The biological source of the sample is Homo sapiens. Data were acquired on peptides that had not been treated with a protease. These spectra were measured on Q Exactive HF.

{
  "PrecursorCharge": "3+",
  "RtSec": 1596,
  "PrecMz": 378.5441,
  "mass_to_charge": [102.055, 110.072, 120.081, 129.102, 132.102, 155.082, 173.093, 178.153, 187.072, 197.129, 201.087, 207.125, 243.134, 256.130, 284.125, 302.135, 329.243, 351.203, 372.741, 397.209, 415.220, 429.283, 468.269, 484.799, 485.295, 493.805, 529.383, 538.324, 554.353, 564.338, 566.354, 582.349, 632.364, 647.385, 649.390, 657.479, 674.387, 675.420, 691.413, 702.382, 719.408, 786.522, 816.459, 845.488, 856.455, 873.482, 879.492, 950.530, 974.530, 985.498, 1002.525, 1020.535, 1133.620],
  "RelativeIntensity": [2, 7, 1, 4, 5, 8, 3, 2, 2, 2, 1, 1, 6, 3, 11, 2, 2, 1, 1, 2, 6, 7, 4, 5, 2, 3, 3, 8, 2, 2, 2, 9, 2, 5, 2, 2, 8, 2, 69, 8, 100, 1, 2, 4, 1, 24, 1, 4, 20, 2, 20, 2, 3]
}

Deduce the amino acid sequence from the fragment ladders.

The precursor is at m/z 378.5441, its charge is 3+, and its neutral mass is 1132.610 Da.

The b-ion series, read from the N-terminus, with a start of 1.007 (one proton):
b 485.295: +484.288 = an unresolved gap
b 582.349: +97.054 = P
b 719.408: +137.059 = H
b 816.459: +97.051 = P
b 873.482: +57.023 = G
b 1002.525: +129.043 = E
From the final b ion to the full peptide (MH+, water subtracted): 113.08 = L/I

Reading, N- to C-terminus: [gap 484.288]PHPGEL (unresolved stretches are given as masses). L is written for L/I.

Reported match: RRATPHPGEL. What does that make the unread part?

RRAT weighs 484.287, for the gap of 484.288.
Calculated mass 1132.610 Da; observed 1132.610 Da.

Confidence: 0.99
What each peak is:
102.055 imm E
110.072 imm H
132.102 y1
155.082 internal-PG
173.093 internal-AT
187.072 internal-GE
243.134 y2-H2O
284.125 internal-PGE
351.203 b6-H2O^2+
397.209 y4-H2O
415.220 y4
468.269 b4-NH3
485.295 b4
554.353 a5
564.338 b5-H2O
582.349 b5
691.413 a6
702.382 b6-NH3
719.408 b6
816.459 b7
845.488 a8
856.455 b8-NH3
873.482 b8
974.530 a9
985.498 b9-NH3
1002.525 b9
1133.620 p